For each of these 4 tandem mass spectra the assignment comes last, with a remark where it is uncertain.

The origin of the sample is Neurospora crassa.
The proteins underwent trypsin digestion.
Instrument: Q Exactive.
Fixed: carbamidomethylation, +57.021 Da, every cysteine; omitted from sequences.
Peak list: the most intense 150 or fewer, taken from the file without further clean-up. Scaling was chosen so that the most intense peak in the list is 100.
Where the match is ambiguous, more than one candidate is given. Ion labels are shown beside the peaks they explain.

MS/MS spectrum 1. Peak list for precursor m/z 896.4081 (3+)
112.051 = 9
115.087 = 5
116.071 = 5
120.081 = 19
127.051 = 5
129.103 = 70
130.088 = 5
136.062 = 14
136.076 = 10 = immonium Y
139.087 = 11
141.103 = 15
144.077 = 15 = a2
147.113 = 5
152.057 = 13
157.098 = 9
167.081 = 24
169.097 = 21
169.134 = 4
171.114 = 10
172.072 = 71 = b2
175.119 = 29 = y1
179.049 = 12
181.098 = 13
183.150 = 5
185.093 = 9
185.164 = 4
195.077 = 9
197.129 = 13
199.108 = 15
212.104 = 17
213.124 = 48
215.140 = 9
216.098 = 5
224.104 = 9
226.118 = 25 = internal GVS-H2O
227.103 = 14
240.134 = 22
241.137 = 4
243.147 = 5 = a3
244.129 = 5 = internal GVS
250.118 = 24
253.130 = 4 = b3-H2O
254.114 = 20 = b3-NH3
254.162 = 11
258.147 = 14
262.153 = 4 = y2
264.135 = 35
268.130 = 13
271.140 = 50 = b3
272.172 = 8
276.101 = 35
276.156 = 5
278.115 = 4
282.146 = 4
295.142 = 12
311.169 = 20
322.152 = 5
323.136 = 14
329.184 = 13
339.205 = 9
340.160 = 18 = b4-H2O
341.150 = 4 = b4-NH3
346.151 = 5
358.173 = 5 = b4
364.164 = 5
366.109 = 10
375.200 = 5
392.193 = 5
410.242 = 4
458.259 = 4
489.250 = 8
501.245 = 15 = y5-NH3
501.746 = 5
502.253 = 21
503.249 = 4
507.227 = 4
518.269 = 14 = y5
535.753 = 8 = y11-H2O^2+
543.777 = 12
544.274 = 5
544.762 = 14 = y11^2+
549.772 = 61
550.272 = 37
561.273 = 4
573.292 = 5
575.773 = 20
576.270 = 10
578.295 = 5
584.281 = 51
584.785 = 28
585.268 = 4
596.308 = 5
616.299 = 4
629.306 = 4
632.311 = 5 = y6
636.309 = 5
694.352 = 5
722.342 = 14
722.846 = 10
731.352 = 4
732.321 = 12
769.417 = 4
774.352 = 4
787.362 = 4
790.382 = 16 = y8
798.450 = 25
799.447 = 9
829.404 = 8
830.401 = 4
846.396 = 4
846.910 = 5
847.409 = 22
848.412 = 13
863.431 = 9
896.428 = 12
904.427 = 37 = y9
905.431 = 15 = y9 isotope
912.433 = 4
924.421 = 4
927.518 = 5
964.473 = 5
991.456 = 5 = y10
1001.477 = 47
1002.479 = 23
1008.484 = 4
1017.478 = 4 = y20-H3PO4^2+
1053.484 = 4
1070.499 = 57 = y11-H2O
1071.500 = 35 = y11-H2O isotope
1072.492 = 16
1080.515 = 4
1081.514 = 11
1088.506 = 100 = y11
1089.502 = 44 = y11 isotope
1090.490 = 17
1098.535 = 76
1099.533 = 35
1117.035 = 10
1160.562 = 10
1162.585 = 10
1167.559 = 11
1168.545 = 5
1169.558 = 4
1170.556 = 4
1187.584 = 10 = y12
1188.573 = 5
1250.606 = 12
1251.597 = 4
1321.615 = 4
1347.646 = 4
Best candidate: NGVSPTTGANYT[+79.9663]EKVPSNGTNGAQSR
Conf.: 25%
Next best: NGVSPTT[+79.9663]GANYTEKVPSNGTNGAQSR (20%); NGVSPT[+79.9663]TGANYTEKVPSNGTNGAQSR (20%); NGVSPTTGANY[+79.9663]TEKVPSNGTNGAQSR (10%)

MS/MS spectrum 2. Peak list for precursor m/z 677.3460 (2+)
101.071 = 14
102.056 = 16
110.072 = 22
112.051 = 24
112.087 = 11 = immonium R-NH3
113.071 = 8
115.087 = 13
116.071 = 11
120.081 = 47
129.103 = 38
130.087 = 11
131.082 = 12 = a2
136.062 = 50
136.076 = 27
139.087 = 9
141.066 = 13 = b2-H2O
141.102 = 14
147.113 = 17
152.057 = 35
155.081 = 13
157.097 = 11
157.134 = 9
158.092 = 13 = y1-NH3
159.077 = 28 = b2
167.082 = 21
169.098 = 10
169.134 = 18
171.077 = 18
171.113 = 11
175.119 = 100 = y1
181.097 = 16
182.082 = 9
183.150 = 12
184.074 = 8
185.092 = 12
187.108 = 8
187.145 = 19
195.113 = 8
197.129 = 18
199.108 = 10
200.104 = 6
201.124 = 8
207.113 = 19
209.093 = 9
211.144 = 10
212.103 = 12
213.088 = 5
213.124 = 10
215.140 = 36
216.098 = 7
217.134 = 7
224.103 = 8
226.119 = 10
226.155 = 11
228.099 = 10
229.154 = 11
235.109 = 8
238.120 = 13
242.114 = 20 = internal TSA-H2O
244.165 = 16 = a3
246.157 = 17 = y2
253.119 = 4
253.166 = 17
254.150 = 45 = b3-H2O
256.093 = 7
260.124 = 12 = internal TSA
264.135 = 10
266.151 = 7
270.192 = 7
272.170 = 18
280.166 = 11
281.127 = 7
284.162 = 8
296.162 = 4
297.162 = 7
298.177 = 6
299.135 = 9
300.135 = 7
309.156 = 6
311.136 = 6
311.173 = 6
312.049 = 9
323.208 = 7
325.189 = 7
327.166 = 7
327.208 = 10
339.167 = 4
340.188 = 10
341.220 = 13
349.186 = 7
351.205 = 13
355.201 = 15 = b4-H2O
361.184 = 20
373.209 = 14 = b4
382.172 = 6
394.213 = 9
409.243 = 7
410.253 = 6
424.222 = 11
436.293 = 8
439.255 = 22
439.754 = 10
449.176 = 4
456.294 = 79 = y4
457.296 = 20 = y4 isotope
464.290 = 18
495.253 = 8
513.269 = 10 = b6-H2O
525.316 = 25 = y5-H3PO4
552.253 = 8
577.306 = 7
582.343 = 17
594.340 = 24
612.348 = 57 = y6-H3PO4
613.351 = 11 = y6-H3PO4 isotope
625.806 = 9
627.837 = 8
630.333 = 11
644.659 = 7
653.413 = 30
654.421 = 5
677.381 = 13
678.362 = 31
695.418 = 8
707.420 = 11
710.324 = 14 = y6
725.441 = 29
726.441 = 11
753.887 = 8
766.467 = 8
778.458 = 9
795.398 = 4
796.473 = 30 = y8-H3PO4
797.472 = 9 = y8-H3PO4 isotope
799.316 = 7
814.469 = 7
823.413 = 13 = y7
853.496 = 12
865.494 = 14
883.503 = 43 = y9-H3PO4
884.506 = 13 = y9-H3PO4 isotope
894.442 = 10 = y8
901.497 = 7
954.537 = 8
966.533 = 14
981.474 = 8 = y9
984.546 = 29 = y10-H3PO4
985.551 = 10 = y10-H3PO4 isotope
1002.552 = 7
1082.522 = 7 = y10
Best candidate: GTITSAISS[+79.9663]PIAR
Conf.: 90%
Next best: -
Precursor error: +5.4 ppm
Share of listed intensity explained: 32%
Species: Neurospora crassa

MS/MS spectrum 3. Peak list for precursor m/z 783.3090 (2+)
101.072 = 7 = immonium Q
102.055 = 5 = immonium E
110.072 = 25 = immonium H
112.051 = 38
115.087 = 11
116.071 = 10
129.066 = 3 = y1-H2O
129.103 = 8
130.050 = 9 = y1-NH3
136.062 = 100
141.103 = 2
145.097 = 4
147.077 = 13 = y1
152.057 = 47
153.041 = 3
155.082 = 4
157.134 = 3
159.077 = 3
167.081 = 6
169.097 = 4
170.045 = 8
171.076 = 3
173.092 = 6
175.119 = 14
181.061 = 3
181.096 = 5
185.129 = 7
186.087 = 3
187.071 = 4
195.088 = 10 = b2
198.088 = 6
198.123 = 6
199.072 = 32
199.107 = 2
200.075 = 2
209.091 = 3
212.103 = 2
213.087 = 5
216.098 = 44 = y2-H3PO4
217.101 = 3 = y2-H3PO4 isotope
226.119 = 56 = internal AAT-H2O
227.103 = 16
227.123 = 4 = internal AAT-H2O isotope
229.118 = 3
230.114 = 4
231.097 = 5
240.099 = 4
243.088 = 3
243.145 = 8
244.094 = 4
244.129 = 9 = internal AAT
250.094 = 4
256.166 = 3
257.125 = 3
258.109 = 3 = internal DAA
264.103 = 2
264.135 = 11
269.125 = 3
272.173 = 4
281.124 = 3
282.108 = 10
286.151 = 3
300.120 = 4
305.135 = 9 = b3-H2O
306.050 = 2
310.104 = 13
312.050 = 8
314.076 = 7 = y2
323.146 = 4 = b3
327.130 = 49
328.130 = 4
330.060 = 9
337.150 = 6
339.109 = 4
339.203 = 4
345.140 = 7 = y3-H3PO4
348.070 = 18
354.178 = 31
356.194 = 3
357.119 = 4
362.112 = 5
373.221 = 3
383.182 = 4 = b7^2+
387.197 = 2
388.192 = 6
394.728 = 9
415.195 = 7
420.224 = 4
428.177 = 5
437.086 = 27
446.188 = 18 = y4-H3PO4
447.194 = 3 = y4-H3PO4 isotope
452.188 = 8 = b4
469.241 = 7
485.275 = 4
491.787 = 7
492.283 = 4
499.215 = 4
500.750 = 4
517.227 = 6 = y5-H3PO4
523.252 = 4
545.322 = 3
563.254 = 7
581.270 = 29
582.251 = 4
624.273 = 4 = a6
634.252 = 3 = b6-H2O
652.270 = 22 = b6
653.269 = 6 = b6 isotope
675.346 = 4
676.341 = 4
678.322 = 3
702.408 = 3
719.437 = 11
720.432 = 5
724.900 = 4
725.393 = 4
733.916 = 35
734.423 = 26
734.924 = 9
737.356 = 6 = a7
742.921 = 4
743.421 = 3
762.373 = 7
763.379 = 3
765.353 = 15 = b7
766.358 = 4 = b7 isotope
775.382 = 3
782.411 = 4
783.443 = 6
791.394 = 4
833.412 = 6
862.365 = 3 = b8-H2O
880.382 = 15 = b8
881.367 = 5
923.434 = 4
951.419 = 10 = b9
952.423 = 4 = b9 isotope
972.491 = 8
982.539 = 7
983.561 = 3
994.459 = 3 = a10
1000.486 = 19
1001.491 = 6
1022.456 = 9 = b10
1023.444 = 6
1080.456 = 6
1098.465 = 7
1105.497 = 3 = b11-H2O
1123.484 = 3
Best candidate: HGQEEAIDAATES[+79.9663]Q
Conf.: 98%
Next best: -
Precursor error: -0.5 ppm
Share of listed intensity explained: 27%
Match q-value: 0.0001
Species: Neurospora crassa

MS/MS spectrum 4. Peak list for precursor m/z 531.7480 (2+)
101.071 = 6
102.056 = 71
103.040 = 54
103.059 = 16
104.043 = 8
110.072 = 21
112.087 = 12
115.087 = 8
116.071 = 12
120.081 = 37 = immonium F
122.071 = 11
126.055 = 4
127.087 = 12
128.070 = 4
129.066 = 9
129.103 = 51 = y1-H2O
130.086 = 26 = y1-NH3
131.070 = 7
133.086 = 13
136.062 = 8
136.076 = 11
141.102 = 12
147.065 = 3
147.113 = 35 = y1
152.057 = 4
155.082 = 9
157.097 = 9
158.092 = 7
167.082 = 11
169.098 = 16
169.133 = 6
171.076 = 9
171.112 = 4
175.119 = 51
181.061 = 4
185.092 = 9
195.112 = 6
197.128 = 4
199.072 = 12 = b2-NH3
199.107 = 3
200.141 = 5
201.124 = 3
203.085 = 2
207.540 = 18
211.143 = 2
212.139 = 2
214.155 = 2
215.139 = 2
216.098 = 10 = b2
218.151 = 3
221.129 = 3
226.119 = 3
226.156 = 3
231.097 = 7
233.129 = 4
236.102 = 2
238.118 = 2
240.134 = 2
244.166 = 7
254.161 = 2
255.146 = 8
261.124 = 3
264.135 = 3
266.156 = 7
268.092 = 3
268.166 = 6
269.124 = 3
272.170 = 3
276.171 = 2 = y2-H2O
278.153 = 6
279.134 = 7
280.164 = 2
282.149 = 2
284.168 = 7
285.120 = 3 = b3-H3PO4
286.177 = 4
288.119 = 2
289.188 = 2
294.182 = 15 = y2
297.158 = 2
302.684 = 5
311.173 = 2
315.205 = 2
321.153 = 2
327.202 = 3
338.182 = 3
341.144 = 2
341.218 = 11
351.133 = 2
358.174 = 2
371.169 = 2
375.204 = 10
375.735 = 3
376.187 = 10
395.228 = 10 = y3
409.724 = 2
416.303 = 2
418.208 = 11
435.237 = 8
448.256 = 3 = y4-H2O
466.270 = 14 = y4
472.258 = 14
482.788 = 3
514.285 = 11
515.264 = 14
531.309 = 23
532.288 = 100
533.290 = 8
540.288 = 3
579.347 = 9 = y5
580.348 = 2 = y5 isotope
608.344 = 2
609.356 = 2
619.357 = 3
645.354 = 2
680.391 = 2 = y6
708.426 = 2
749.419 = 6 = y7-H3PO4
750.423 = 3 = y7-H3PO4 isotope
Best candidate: TNS[+79.9663]TLATFK
Conf.: 98%
Next best: -
Precursor error: +1.9 ppm
Share of listed intensity explained: 22%
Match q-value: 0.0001
Species: Neurospora crassa